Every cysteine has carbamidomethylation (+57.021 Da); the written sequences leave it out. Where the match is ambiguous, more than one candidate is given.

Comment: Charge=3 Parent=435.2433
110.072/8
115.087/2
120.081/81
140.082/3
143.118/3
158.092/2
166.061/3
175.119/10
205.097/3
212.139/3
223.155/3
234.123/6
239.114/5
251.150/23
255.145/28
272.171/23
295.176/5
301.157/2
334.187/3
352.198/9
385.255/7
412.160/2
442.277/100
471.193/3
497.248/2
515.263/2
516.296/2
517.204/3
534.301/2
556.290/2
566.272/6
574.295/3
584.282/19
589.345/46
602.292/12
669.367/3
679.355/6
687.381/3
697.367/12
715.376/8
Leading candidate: LHTYSLFGLPR
Certainty: 0.99
Other candidates: n/a
Molecular formula: C62H94N16O15; Calculated monoisotopic mass: 1302.7085 Da; Cleavages seen: 9 of 10; Protein's organism: Homo sapiens; Residues the ladder does not order: L1-H2
Assignments:
mz,ion
110.072,imm(H)
120.081,imm(F)
158.092,y1-NH3
175.119,y1
205.097,int. FG
223.155,a2
239.114,int. HT
251.150,b2
255.145,y2-NH3
272.171,y2
295.176,y5^2
334.187,b3-H2O
352.198,b3
385.255,y3
442.277,y4
497.248,b4-H2O
515.263,b4
574.295,a5
584.282,b5-H2O
589.345,y5
602.292,b5
687.381,a6
697.367,b6-H2O
715.376,b6

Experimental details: Organism of origin: Homo sapiens. Digestion: trypsin. MS2 fragmentation method: HCD.